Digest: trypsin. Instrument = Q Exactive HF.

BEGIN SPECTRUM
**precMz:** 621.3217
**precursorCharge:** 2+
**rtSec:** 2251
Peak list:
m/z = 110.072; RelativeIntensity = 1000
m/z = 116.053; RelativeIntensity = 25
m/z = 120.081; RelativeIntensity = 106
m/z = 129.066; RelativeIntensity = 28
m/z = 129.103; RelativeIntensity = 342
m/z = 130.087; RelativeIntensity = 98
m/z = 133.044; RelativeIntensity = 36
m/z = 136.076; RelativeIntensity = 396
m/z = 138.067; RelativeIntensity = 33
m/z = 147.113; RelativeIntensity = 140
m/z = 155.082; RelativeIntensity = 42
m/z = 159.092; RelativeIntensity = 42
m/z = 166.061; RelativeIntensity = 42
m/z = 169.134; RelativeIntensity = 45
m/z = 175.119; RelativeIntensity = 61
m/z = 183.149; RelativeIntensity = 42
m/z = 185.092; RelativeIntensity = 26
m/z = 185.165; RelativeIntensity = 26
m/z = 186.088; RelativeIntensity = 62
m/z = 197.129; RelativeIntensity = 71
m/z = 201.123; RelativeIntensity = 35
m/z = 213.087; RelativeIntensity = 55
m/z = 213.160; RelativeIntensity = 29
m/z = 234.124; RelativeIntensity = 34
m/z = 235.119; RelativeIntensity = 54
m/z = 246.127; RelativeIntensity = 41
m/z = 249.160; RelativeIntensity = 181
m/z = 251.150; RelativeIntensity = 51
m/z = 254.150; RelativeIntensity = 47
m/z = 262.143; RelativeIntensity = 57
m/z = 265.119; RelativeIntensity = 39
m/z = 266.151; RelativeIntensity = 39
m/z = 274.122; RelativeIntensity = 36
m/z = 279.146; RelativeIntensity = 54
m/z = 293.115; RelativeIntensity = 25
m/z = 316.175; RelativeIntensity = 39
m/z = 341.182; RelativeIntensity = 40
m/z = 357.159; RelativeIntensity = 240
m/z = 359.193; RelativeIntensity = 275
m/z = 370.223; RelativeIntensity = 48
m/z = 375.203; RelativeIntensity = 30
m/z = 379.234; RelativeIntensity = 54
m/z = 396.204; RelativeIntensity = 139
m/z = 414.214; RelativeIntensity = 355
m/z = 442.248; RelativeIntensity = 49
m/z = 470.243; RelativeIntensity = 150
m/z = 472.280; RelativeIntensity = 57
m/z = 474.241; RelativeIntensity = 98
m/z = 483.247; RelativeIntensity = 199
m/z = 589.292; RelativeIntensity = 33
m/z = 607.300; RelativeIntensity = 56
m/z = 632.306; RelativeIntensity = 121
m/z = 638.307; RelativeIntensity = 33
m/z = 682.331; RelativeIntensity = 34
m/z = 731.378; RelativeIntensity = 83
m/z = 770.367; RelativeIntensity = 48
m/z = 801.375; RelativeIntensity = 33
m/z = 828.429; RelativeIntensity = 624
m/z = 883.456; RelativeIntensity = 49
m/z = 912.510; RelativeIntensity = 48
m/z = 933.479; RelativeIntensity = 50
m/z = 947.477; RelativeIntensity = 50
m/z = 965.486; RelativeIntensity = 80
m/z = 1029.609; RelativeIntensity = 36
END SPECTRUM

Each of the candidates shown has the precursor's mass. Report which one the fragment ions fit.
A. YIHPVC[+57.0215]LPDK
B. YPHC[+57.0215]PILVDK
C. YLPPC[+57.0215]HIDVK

A, i.e. YIHPVC[+57.0215]LPDK. Compare the matched b and y ions: 12 for A, 2 for B and 3 for C.

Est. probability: 99%
Labelled peaks: 147.113 is y1 | 262.143 is y2 | 359.193 is y3 | 472.280 is y4 | 632.306 is y5 | 731.378 is y6 | 828.429 is y7 | 965.486 is y8 | 483.247 is y8++ | 414.214 is b3 | 770.367 is b6 | 883.456 is b7 | 129.103 is y1-H2O | 130.087 is y1-NH3 | 341.182 is y3-H2O | 947.477 is y8-H2O | 474.241 is y8-H2O++ | 396.204 is b3-H2O | 249.160 is a2 | 169.134 is internal-PV-CO | 185.092 is internal-PD-CO | 197.129 is internal-PV | 213.087 is internal-PD | 235.119 is internal-HP | 246.127 is internal-C[+57.0215]L-CO | 251.150 is internal-IH | 274.122 is internal-C[+57.0215]L | 357.159 is internal-PVC[+57.0215] | 470.243 is internal-PVC[+57.0215]L | 110.072 is imm(H) | 133.044 is imm(C(cam)) | 136.076 is imm(Y)